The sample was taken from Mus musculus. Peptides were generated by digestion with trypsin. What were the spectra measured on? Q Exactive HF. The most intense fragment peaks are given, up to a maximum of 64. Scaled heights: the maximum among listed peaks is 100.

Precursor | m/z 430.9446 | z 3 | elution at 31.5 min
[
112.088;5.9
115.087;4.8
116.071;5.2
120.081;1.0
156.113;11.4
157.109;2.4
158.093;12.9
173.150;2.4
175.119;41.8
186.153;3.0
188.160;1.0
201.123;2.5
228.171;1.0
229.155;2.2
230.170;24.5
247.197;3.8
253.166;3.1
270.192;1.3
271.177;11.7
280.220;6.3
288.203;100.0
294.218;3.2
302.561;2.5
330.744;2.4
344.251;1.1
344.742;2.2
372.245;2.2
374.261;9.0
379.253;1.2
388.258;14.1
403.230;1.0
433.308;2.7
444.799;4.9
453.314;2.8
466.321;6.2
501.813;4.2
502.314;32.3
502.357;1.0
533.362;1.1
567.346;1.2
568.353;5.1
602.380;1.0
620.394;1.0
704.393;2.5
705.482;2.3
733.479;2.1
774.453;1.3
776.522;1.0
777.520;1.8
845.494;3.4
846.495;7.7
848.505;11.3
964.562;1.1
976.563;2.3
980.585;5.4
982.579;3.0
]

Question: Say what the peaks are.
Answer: y2 (288.20), y1 (175.12), b5^2 (502.31), whole tag (230.17), b3^2 (388.26), y1-17 (158.09), y2-17 (271.18), R-17 immonium (112.09), b4^2 (444.80), b1^2 (294.22), y6 (704.39), int SL (201.12), y1-18 (157.11), b2^2 (344.74), y2-18 (270.19), b3-18^2 (379.25), y3 (403.23)

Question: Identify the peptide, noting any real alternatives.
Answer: [TMT6plex]-K[TMT6plex]TSLDLR
How sure: firm, 99%

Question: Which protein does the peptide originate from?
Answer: Ankyrin repeat domain-containing protein 2 (Ankrd2, Q9WV06), residues 66 to 72.

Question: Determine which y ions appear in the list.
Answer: y1, y2, y3 and y6.

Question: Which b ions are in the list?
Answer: b1, b2, b3, b4 and b5.